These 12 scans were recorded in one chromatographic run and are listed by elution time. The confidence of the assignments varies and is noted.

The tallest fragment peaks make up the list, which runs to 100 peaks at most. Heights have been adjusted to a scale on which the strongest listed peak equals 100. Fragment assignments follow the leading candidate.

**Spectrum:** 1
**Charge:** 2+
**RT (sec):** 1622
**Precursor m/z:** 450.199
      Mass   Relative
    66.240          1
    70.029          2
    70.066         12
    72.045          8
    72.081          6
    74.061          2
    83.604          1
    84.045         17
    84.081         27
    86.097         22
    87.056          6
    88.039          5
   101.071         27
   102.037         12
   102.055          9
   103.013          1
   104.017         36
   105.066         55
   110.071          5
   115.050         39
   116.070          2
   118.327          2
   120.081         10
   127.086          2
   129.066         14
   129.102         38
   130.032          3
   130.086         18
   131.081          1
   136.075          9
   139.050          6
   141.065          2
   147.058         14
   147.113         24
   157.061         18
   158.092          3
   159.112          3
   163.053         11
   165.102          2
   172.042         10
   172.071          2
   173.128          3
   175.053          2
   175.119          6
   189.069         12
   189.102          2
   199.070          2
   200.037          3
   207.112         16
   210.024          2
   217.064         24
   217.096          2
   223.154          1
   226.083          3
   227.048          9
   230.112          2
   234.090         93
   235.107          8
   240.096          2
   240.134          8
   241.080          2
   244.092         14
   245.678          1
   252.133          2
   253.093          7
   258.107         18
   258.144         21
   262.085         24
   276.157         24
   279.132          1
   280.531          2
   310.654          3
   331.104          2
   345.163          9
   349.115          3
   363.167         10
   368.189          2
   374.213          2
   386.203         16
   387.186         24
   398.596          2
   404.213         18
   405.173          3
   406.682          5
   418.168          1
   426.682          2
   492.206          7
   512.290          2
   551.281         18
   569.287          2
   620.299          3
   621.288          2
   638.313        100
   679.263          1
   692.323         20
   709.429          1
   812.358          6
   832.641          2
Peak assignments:
| m/z | ion |
|---|---|
| 84.045 | imm. E-H2O |
| 84.081 | imm. K-NH3 |
| 101.071 | imm. Q |
| 102.055 | imm. E |
| 120.081 | imm. F |
| 129.102 | y1-H2O |
| 130.086 | y1-NH3 |
| 147.113 | y1 |
| 234.090 | a2 |
| 258.144 | y2-H2O |
| 262.085 | b2 |
| 276.157 | y2 |
| 310.654 | y5-H2O²⁺ |
| 331.104 | b3-H2O |
| 349.115 | b3 |
| 363.167 | internal-SFQ |
| 386.203 | y3-H2O |
| 387.186 | y3-NH3 |
| 404.213 | y3 |
| 405.173 | internal-FQE |
| 406.682 | y6²⁺ |
| 492.206 | internal-SFQE |
| 551.281 | y4 |
| 620.299 | y5-H2O |
| 621.288 | y5-NH3 |
| 638.313 | y5 |
| 812.358 | y6 |
Possible sequences:
1. SC(pam)SFQEK: strong, 90%
Protein: Protein mono-ADP-ribosyltransferase PARP12 (Parp12, Q8BZ20)

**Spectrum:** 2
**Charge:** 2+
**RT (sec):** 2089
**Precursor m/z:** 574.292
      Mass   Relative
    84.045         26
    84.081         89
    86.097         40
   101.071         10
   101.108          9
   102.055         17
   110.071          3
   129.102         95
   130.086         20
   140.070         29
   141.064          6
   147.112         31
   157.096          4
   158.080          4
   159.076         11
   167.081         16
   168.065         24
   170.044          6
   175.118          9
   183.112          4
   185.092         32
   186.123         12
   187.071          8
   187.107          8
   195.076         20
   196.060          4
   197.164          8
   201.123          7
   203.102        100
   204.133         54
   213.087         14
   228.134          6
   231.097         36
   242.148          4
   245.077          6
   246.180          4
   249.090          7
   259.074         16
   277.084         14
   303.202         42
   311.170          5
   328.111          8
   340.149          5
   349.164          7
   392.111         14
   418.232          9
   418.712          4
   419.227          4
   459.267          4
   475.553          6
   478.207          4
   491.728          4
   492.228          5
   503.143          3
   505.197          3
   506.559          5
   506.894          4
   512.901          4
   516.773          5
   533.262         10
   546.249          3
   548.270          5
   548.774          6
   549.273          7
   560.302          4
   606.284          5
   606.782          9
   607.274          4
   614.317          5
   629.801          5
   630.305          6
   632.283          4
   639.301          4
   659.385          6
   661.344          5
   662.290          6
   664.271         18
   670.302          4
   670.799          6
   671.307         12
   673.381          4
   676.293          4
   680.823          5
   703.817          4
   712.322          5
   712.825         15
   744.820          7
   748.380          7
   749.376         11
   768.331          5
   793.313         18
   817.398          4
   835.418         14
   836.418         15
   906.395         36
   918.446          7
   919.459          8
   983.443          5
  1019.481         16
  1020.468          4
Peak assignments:
| m/z | ion |
|---|---|
| 84.045 | imm. E-H2O |
| 84.081 | imm. K-NH3 |
| 86.097 | imm. L/I |
| 101.108 | a1 |
| 102.055 | imm. E |
| 175.118 | y1 |
| 349.164 | y2 |
| 478.207 | y3 |
| 664.271 | y5 |
| 793.313 | y6 |
| 906.395 | y7 |
| 1019.481 | y8 |
Possible sequences:
1. KLLEGEEC(pam)R: weak, 40%

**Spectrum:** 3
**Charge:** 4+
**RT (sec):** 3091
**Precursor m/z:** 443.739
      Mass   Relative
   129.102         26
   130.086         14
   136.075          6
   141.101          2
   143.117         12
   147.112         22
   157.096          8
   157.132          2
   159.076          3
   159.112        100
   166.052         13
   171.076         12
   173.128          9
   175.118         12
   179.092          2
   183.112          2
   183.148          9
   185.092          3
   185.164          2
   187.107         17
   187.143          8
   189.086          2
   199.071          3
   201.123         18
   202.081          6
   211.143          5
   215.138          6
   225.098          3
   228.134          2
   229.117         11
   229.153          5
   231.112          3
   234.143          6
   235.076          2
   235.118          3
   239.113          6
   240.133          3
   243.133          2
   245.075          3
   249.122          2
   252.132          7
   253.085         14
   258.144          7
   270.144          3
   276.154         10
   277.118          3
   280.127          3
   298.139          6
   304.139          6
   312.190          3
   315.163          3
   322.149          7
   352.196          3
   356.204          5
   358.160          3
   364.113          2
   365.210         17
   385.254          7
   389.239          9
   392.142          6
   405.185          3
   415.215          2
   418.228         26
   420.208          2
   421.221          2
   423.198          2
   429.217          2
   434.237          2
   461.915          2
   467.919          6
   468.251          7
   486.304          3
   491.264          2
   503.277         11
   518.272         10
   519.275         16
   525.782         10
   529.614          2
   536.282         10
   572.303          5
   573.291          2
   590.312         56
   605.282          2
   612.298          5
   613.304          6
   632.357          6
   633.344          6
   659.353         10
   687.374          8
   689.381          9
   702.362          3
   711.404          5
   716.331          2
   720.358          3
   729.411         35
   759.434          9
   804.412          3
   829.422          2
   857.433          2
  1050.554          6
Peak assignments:
| m/z | ion |
|---|---|
| 129.102 | y1-H2O |
| 130.086 | y1-NH3 |
| 147.112 | y1 |
| 159.112 | a2 |
| 187.107 | b2 |
| 234.143 | y2 |
| 304.139 | internal-PSH-H2O |
| 312.190 | internal-TLP |
| 322.149 | internal-PSH |
| 352.196 | internal-HTL |
| 356.204 | y7-H2O²⁺ |
| 365.210 | y7²⁺ |
| 418.228 | y4 |
| 421.221 | internal-VPSH |
| 423.198 | internal-PSHT |
| 467.919 | y13³⁺ |
| 468.251 | y9-H2O²⁺ |
| 519.275 | y5 |
| 525.782 | y10²⁺ |
| 536.282 | internal-PSHTL |
| 632.357 | y6 |
| 711.404 | y7-H2O |
| 729.411 | y7 |
| 804.412 | b16-H2O²⁺ |
| 1050.554 | y10 |
Possible sequences:
1. SVPSHTLPSHPLTPSSK: very strong, 99%
Protein: Rho guanine nucleotide exchange factor 7 (Arhgef7, Q9ES28)

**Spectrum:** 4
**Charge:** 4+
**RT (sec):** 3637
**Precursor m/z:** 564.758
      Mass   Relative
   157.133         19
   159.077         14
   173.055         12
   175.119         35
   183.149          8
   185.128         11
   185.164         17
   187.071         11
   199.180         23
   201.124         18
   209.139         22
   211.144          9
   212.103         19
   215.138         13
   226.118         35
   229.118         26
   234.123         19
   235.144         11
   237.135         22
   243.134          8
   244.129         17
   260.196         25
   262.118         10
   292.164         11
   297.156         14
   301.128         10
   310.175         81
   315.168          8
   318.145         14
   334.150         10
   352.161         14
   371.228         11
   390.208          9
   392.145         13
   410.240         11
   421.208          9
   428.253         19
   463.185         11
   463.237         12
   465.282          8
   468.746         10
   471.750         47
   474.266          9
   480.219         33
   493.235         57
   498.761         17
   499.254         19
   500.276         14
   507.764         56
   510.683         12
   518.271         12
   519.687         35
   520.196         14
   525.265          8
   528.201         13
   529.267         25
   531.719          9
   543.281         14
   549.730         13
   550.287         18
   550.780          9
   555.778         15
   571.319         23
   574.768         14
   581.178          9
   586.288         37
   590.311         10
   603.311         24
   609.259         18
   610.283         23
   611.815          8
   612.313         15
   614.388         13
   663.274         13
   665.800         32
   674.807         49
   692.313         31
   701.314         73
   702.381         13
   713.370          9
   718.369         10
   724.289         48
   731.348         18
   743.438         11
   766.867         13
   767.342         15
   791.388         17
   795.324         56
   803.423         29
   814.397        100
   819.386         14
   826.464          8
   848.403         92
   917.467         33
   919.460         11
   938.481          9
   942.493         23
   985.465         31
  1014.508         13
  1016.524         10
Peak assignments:
| m/z | ion |
|---|---|
| 175.119 | y1 |
| 209.139 | a2 |
| 237.135 | b2 |
| 334.150 | b3-H2O |
| 352.161 | b3 |
| 390.208 | y3 |
| 480.219 | b4 |
| 493.235 | y8²⁺ |
| 518.271 | y4 |
| 574.768 | y9²⁺ |
| 609.259 | b5 |
| 610.283 | y10²⁺ |
| 665.800 | y11-H2O²⁺ |
| 674.807 | y11²⁺ |
| 692.313 | y5 |
| 724.289 | b6 |
| 731.348 | y12²⁺ |
| 766.867 | y13²⁺ |
| 791.388 | y6 |
| 795.324 | b7 |
| 848.403 | y7 |
| 985.465 | y8 |
Possible sequences:
1. HVDQEDAIEAYHGVC(pam)QTNR: strong, 90%
Protein: Unconventional myosin-Vb (Myo5b, P21271)

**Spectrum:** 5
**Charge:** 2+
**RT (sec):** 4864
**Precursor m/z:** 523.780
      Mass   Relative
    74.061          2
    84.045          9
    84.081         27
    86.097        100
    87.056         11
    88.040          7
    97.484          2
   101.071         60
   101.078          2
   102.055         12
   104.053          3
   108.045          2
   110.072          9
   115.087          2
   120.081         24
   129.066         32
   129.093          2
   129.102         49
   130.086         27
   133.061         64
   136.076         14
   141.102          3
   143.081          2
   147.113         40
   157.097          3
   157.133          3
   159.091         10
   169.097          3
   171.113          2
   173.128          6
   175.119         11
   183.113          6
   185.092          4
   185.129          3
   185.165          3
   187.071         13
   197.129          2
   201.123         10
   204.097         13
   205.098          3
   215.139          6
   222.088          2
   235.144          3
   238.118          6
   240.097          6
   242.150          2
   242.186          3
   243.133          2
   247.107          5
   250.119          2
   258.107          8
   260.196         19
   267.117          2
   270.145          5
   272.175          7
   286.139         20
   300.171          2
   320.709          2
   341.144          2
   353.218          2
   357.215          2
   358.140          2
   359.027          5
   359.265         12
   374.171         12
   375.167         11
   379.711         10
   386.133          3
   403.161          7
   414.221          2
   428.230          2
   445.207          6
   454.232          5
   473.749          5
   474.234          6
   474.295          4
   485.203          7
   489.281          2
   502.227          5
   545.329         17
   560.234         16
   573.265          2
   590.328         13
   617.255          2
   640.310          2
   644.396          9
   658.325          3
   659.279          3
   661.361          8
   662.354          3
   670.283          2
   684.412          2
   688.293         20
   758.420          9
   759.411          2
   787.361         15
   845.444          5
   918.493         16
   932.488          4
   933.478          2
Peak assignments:
| m/z | ion |
|---|---|
| 84.081 | imm. K-NH3 |
| 86.097 | imm. L/I |
| 88.040 | imm. D |
| 101.071 | a2 |
| 129.066 | b2 |
| 129.102 | y1-H2O |
| 130.086 | y1-NH3 |
| 136.076 | imm. Y |
| 147.113 | y1 |
| 171.113 | internal-VA |
| 187.071 | internal-AD |
| 222.088 | b3-H2O |
| 240.097 | b3 |
| 242.186 | y2-H2O |
| 260.196 | y2 |
| 286.139 | internal-VAD |
| 359.265 | y3 |
| 374.171 | internal-E(-h2o)YV |
| 375.167 | a4 |
| 403.161 | b4 |
| 445.207 | internal-AE(-h2o)YV |
| 474.234 | a5 |
| 474.295 | y4 |
| 502.227 | b5 |
| 545.329 | y5 |
| 573.265 | b6 |
| 644.396 | y6 |
| 670.283 | b7-H2O |
| 688.293 | b7 |
| 787.361 | b8 |
| 918.493 | y8 |
Possible sequences:
1. GAE(-h2o)YVADVLK: strong, 85%
Protein: Scinderin (Scin, Q60604)

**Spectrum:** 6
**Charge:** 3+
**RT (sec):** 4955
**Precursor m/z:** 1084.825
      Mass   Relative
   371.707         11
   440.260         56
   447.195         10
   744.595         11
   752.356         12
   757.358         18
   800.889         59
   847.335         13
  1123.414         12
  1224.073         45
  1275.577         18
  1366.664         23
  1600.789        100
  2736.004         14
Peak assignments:
| m/z | ion |
|---|---|
| 440.260 | y4 |
| 447.195 | b4 |
| 752.356 | y14²⁺ |
| 800.889 | y15²⁺ |
| 1224.073 | y23²⁺ |
| 1275.577 | b11 |
| 1366.664 | y13 |
| 1600.789 | y15 |
Possible sequences:
1. LAM(ox)DQETPMEISSSDPHGDQQENAALPAPR with an M+1 precursor: weak, 60%

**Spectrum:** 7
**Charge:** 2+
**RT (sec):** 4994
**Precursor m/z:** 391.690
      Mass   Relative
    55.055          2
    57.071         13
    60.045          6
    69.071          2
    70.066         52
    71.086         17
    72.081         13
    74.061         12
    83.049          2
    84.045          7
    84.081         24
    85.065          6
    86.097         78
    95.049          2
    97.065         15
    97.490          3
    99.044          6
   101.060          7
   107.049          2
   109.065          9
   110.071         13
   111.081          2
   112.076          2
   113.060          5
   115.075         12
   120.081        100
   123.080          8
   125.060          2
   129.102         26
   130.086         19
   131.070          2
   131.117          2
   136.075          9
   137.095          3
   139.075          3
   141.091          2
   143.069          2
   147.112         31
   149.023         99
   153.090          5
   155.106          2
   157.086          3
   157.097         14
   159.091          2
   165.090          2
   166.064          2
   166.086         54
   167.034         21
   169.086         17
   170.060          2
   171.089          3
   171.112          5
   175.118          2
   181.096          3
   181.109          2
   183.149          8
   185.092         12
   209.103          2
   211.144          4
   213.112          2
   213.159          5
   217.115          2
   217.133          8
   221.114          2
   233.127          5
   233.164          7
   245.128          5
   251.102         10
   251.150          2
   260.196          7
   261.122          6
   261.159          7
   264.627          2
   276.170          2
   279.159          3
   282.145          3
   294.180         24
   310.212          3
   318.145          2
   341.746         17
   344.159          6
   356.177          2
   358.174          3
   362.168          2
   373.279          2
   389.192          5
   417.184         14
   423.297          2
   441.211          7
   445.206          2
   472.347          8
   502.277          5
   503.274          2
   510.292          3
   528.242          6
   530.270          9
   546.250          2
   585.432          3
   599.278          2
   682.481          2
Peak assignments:
| m/z | ion |
|---|---|
| 60.045 | a1 |
| 70.066 | imm. P |
| 74.061 | imm. T |
| 120.081 | imm. F |
| 136.075 | imm. Y |
| 157.097 | a2 |
| 166.086 | y1 |
| 185.092 | b2 |
| 282.145 | b3 |
| 344.159 | internal-PYT-H2O |
| 358.174 | internal-PPY |
| 362.168 | internal-PYT |
| 445.206 | b4 |
| 528.242 | b5-H2O |
| 546.250 | b5 |
| 599.278 | b6-H2O |
Possible sequences:
1. SPPYTAF: very weak, 35%

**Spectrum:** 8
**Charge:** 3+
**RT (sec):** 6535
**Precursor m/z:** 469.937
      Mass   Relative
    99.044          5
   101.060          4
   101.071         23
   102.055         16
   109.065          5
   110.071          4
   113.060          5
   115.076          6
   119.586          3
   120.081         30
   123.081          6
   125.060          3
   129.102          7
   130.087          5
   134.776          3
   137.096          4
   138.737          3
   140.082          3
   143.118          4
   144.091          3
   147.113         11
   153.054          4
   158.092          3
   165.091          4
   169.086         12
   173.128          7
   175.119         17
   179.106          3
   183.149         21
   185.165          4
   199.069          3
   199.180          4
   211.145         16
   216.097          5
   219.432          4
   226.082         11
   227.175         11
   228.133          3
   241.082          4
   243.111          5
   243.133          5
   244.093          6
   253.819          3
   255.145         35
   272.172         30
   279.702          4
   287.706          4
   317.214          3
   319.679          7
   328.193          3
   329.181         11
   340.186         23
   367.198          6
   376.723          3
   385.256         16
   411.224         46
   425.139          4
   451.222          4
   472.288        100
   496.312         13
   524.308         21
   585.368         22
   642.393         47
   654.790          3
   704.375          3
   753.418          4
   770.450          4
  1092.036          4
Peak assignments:
| m/z | ion |
|---|---|
| 101.071 | imm. Q |
| 102.055 | imm. E |
| 158.092 | y1-NH3 |
| 175.119 | y1 |
| 183.149 | a2 |
| 211.145 | b2 |
| 228.133 | y4-NH3²⁺ |
| 243.111 | internal-NQ |
| 243.133 | internal-LE |
| 255.145 | y2-NH3 |
| 272.172 | y2 |
| 340.186 | b3 |
| 376.723 | y7-H2O²⁺ |
| 385.256 | y3 |
| 411.224 | b4 |
| 472.288 | y4 |
| 496.312 | a5 |
| 524.308 | b5 |
| 585.368 | y5 |
| 642.393 | y6 |
| 753.418 | y7-NH3 |
| 770.450 | y7 |
Possible sequences:
1. PLEALNQGLSLPR: very strong, 99%
Protein: Twinkle mtDNA helicase (Twnk, Q8CIW5)

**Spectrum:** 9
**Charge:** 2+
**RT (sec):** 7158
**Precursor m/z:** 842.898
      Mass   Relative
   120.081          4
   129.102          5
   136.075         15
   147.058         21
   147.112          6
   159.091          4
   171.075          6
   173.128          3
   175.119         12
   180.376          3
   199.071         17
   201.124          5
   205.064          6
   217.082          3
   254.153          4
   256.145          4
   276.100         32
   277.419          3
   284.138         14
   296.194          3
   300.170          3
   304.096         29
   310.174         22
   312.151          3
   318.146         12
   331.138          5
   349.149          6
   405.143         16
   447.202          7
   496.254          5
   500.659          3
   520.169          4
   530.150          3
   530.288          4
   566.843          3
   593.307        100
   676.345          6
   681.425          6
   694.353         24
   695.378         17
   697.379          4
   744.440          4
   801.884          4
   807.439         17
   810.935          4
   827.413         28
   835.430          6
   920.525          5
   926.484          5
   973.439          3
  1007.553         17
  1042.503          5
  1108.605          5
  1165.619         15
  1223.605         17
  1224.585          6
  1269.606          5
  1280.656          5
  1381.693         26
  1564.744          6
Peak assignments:
| m/z | ion |
|---|---|
| 129.102 | y1-H2O |
| 136.075 | imm. Y |
| 147.112 | y1 |
| 159.091 | imm. W |
| 173.128 | internal-SI-CO |
| 199.071 | internal-TD-H2O |
| 201.124 | internal-SI |
| 217.082 | internal-TD |
| 256.145 | internal-PW-CO |
| 276.100 | a2 |
| 284.138 | internal-PW |
| 304.096 | b2 |
| 310.174 | y2 |
| 405.143 | b3 |
| 447.202 | internal-PWY |
| 496.254 | y3 |
| 520.169 | b4 |
| 593.307 | y4 |
| 676.345 | y5-H2O |
| 694.353 | y5 |
| 807.439 | y6 |
| 920.525 | y7 |
| 973.439 | b9-H2O |
| 1007.553 | y8 |
| 1108.605 | y9 |
| 1165.619 | y10 |
| 1280.656 | y11 |
| 1381.693 | y12 |
Possible sequences:
1. C(cam)E(me)TDGTSILTPWYK: strong, 90%
Protein: Nuclear cap-binding protein subunit 1 (Ncbp1, Q3UYV9)

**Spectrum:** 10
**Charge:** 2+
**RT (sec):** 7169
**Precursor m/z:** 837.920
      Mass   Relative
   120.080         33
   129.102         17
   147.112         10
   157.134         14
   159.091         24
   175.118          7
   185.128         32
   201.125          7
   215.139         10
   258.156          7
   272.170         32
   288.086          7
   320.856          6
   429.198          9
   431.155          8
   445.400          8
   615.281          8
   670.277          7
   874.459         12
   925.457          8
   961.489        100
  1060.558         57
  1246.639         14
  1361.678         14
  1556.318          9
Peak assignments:
| m/z | ion |
|---|---|
| 157.134 | a2 |
| 159.091 | imm. W |
| 175.118 | y1 |
| 185.128 | b2 |
| 272.170 | y2 |
| 429.198 | b4 |
| 431.155 | internal-EDW |
| 615.281 | b5 |
| 874.459 | y8 |
| 961.489 | y9 |
| 1060.558 | y10 |
| 1246.639 | y11 |
| 1361.678 | y12 |
Possible sequences:
1. ALEDWVSSETTALPR: very strong, 99%
Protein: DDB1- and CUL4-associated factor 8 (Dcaf8, Q8N7N5)

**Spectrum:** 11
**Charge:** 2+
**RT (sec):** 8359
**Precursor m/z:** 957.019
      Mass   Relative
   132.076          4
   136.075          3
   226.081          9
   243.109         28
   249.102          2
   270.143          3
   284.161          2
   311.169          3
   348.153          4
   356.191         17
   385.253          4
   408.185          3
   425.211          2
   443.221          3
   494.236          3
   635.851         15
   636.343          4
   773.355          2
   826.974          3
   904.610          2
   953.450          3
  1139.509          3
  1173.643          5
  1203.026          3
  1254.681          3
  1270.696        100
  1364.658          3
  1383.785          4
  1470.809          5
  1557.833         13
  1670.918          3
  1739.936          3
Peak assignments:
| m/z | ion |
|---|---|
| 136.075 | imm. Y |
| 226.081 | b2-NH3 |
| 243.109 | b2 |
| 356.191 | b3 |
| 385.253 | y3 |
| 425.211 | b4-H2O |
| 443.221 | b4 |
| 635.851 | y10²⁺ |
| 826.974 | y14-H2O²⁺ |
| 1173.643 | y9 |
| 1270.696 | y10 |
| 1383.785 | y11 |
| 1470.809 | y12 |
| 1557.833 | y13 |
| 1670.918 | y14 |
Possible sequences:
1. NQLSSLPPYIC(pam)QLPLR: very weak, 35%

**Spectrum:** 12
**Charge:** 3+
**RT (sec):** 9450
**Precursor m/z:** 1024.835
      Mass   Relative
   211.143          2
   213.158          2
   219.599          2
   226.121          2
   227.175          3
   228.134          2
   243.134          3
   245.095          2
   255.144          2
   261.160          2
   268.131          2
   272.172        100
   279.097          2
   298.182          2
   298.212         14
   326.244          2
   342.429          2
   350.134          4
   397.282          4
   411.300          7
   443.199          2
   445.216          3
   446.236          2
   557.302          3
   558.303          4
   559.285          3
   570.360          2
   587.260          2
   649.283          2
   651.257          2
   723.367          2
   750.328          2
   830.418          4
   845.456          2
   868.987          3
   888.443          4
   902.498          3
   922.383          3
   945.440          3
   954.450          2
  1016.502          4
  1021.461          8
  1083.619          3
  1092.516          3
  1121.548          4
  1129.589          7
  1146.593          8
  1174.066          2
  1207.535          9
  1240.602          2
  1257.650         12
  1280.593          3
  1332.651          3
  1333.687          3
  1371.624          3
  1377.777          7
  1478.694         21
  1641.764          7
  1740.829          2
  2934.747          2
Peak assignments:
| m/z | ion |
|---|---|
| 213.158 | internal-IV |
| 227.175 | internal-II |
| 245.095 | internal-PM(ox) |
| 255.144 | y2-NH3 |
| 272.172 | y2 |
| 279.097 | internal-DY |
| 298.212 | b3 |
| 326.244 | internal-IIV |
| 397.282 | internal-AIIV |
| 411.300 | b4 |
| 557.302 | y5 |
| 649.283 | internal-PTSTFD |
| 830.418 | y7 |
| 902.498 | b9 |
| 945.440 | y8 |
| 1092.516 | y9 |
| 1146.593 | b11 |
| 1280.593 | y11 |
| 1332.651 | b12 |
| 1478.694 | y13 |
| 1641.764 | y14 |
| 1740.829 | y15 |
Possible sequences:
1. IAIIVGDYGPM(ox)WVYPTSTFDC(pam)VVADPR: weak, 60%
2. IAIIVGDYGPMW(ox)VYPTSTFDC(pam)VVADPR: very weak, 10%
These differ only in where the modification sits.

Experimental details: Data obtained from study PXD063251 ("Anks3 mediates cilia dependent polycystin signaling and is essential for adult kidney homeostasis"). The sample analysed here came from Mus musculus. Enzymatic digestion was performed using trypsin. The measurements were made on Q Exactive Plus.